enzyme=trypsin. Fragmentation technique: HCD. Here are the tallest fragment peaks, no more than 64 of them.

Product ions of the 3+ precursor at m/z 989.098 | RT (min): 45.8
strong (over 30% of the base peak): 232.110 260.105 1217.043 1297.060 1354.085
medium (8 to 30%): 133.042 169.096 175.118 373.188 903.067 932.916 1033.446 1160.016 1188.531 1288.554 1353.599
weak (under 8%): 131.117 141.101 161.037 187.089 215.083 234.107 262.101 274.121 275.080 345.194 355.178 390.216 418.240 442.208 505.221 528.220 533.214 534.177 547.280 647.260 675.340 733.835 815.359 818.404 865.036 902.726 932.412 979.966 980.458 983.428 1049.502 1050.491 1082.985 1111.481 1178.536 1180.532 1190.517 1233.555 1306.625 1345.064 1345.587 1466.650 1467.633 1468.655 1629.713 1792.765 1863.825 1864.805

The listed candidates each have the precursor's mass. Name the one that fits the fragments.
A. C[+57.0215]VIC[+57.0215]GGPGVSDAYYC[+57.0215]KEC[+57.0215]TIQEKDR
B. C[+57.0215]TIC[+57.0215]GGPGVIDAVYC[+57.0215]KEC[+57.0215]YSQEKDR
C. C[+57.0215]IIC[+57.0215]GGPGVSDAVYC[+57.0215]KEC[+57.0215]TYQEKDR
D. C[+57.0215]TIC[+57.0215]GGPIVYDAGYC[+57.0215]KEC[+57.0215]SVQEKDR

It's A: C[+57.0215]VIC[+57.0215]GGPGVSDAYYC[+57.0215]KEC[+57.0215]TIQEKDR.

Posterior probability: 99%
Fragment assignments: {"133.042": "a1", "175.118": "y1", "232.110": "a2", "260.105": "b2", "274.121": "internal-IC[+57.0215]", "275.080": "internal-C[+57.0215]GG", "345.194": "a3", "355.178": "b3-H2O", "373.188": "b3", "418.240": "y3", "505.221": "a4", "533.214": "b4", "547.280": "y4", "647.260": "b6", "675.340": "y5", "733.835": "y11++", "815.359": "y12++", "865.036": "y22+++", "902.726": "y23+++", "903.067": "y23+++ isotope", "932.412": "y14++", "932.916": "y14++ isotope", "983.428": "p-NH3+++", "1033.446": "y16++", "1049.502": "y8", "1082.985": "y17++", "1111.481": "y18++", "1160.016": "y19++", "1178.536": "y9", "1188.531": "y20++", "1217.043": "y21++", "1288.554": "y22-NH3++", "1297.060": "y22++", "1306.625": "y10", "1345.064": "y23-NH3++", "1353.599": "y23++", "1466.650": "y11", "1629.713": "y12", "1792.765": "y13", "1863.825": "y14"}